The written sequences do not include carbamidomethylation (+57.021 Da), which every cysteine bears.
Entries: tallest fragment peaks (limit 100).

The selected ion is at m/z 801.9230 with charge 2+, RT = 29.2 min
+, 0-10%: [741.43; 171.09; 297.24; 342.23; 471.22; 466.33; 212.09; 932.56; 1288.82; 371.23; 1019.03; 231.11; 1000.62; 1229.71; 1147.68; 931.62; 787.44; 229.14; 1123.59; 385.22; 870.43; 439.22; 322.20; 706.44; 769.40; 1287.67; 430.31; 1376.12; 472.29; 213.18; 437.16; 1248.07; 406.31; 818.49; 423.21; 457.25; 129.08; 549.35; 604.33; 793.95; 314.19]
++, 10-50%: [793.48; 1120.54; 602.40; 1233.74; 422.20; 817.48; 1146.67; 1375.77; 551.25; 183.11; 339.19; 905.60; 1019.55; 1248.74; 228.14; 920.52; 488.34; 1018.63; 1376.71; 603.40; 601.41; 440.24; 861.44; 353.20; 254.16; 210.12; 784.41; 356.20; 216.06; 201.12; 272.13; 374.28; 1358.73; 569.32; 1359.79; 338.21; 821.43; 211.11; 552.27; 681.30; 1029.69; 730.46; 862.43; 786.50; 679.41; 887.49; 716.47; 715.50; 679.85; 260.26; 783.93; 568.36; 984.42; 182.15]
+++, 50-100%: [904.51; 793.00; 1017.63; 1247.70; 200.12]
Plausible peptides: {"QVQTELSSELNNLK": "99%"}
Modified residues: none
Elemental formula: C67H115N19O26
Precursor mass error: +3.4 ppm
Share of listed intensity explained: 49%
Bond coverage: 11 of 13
Labelled peaks:
ion	m/z
y1-H2O	129.08
a2	200.12
b2-H2O	210.12
b2	228.14
y2	260.26
b3-H2O	338.21
b3-NH3	339.19
b3	356.20
y3	374.28
b4-H2O	439.22
b4-NH3	440.24
b4	457.25
y4	488.34
b5-H2O	568.36
b5-NH3	569.32
y5	601.41
y6	730.46
b7-NH3	769.40
b7	786.50
parent-H2O++	793.00
y7	817.48
y7 iso1	818.49
y8-NH3	887.49
y8	904.51
y8 iso1	905.60
b9-H2O	984.42
y9-NH3	1000.62
y9	1017.63
y9 iso1	1018.63
y10	1146.67
y10 iso1	1147.68
b11 or y11-H2O	1229.71
y11	1247.70
y12-NH3	1358.73
y12-NH3 iso1	1359.79
y12	1375.77

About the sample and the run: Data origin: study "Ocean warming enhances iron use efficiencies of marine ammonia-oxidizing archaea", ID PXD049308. Sample origin: Nitrosopumilus maritimus SCM1. The proteins were cleaved with trypsin. Acquired on Orbitrap Fusion. Low-resolution MS/MS; allow 0.5 m/z on fragment masses.